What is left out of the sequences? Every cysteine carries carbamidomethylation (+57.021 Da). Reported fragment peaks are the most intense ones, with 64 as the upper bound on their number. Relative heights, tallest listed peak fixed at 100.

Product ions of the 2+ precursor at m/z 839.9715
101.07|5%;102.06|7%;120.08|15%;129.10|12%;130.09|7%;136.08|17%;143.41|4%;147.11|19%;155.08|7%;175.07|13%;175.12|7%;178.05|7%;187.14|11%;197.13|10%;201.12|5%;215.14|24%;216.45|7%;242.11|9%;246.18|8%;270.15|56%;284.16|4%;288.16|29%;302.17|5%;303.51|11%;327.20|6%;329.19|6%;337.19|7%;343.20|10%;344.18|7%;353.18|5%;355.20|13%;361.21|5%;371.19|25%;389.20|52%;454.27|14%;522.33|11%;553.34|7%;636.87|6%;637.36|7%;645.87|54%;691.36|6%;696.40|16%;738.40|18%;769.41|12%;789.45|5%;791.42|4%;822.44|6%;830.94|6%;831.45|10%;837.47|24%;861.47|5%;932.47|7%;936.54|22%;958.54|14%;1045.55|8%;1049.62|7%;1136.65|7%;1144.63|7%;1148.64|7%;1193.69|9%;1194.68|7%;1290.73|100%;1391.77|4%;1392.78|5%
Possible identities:
* SSLTPGSLVVTDYLVK - 99%
Theoretical neutral mass: 1677.9189 Da
Precursor error: +5.7 ppm
Backbone bonds with an ion: 12 of 15
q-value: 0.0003
Neutral mass: 1677.928 Da
Order not shown by the fragments: P5-G6, Y13-L14
Labelled peaks: 129.10 -> y1-H2O | 130.09 -> y1-NH3 | 136.08 -> imm Y | 147.11 -> y1 | 155.08 -> int. PG | 175.07 -> b2 | 187.14 -> int. LT-CO | 197.13 -> int. LT-H2O | 201.12 -> int. SL | 215.14 -> int. LT | 242.11 -> int. PGS | 246.18 -> y2 | 270.15 -> b3-H2O | 284.16 -> int. SLT-H2O | 288.16 -> b3 | 302.17 -> int. SLT | 355.20 -> int. PGSL | 361.21 -> a4 | 371.19 -> b4-H2O | 389.20 -> b4 | 454.27 -> int. PGSLV | 522.33 -> y4 | 553.34 -> int. PGSLVV | 636.87 -> y12-H2O++ | 637.36 -> y5 | 645.87 -> y12++ | 696.40 -> y13++ | 738.40 -> y6 | 831.45 -> precursor-NH3++ | 837.47 -> y7 | 936.54 -> y8 | 1049.62 -> y9 | 1136.65 -> y10 | 1290.73 -> y12 | 1391.77 -> y13 | 1392.78 -> y13 iso1

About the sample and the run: The specimen is from Cohnella sp. Recorded for this sample: strain: 56 VKM B-36720; genome: JAZDQE000000000; material: culture supernatant (secretome); extract: in-gel tryptic digest. Digestion of the proteins employed trypsin. Which instrument and fragmentation? Q Exactive HF and HCD.